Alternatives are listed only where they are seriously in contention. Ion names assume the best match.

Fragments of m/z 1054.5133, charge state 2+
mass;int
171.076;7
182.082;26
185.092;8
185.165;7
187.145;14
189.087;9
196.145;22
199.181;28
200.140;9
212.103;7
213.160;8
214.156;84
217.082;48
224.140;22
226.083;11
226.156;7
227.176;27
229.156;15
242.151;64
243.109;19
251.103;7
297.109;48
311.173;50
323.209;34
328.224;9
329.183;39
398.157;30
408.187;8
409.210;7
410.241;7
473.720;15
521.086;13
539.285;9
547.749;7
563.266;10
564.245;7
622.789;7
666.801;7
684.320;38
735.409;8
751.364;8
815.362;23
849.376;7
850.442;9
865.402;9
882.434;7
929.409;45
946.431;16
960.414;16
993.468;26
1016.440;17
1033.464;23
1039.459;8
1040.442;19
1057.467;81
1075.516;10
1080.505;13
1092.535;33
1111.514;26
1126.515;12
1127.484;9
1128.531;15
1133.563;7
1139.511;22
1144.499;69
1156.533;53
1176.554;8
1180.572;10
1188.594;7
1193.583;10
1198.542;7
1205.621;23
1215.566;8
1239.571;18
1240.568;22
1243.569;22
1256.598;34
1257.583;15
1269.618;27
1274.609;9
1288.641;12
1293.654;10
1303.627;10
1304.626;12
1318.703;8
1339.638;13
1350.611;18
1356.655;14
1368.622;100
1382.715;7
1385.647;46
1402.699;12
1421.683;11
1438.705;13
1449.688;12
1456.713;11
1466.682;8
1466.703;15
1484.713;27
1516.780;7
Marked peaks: y1 +Y 182.082; y2 +D 297.109; y3 +T 398.157; b2 +QI 242.151; b3 +S 329.183; b11 1257.583; b12 +Q 1385.647; b13 +V 1484.713; b2-H2O 224.140; b3-H2O 311.173; b4-NH3 409.210; b7-NH3 735.409; b10-NH3 1126.515; b10-H2O++ 563.266; b11-CH4SO 1193.583; b11-H2O 1239.571; b12-NH3 1368.622; b12-H2O++ 684.320; b13-H2O 1466.703; a2 214.156; a13 1456.713; internal-PPK 323.209; internal-IIT 328.224; internal-SPPK 410.241; internal-PPKTD 539.285; b11-H2O isotope 1240.568
Likeliest peptide: QISPPKTDM(+15.99)ENQVIITDY [90%]
Mods: oxidation on M9
Error: -1.1 ppm
Backbone bonds with an ion: 8 of 17
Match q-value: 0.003
Protein match: T-complex protein 1 subunit delta (cct-4, P47208)
Position in protein: 252-269
Organism: Caenorhabditis elegans

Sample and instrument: The analysed material came from Caenorhabditis elegans. Experimental condition: strain: syp-4::ha(ie29); gfp::cosa-1(meIs8); genotype: HA-tagged SYP-4, GFP-tagged COSA-1; material: meiotic nuclei from germline; time: young adult (48 hours after L1); medium: peptone-enriched nematode growth medium with E. coli OP50; treatment: bait: anti-HA antibody (SYP-4::HA); extract: anti-HA immunoprecipitation, in-gel digestion. Cleaved with chymotrypsin.